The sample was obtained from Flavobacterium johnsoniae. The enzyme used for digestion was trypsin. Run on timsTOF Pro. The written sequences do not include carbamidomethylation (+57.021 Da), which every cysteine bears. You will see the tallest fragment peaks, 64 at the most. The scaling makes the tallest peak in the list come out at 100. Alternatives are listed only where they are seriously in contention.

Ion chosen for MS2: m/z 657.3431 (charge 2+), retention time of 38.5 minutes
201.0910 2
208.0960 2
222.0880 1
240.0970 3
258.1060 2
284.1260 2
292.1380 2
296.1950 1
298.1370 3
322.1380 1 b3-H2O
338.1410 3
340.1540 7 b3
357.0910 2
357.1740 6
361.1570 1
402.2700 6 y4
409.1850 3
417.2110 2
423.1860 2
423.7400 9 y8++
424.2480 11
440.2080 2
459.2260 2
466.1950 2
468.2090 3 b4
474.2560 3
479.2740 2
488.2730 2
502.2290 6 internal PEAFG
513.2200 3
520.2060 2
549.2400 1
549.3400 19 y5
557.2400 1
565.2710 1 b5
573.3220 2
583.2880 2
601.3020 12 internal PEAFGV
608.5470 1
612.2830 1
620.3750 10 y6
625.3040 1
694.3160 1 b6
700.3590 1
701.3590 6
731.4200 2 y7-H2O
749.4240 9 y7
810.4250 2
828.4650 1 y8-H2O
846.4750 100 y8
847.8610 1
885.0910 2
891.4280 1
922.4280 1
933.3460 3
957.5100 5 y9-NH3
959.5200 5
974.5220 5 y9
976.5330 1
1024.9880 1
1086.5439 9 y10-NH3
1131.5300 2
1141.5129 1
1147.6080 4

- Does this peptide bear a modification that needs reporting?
  Yes. The peptide carries the following: cyclisation to pyroglutamate on the N-terminus.

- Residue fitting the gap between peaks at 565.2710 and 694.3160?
  The spacing of 129.0450 matches glutamate (E), whose residue mass is 129.0426.

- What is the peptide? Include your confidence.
  (-17.03)-QVEQPEAFGVVK
Est. probability: 0.99

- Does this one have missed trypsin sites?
  Missed cleavages: none.

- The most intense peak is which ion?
  It is y8 at m/z 846.4750: the last 8 residues (PEAFGVVK), charge 1+.

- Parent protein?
  Glucose-1-phosphate thymidylyltransferase (SAMN05444388_101882, A0A1M5HJ52), residues 134 to 145.

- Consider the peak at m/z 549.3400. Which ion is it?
  mz=549.3400; ion=y5; description=the last 5 residues (FGVVK), charge 1+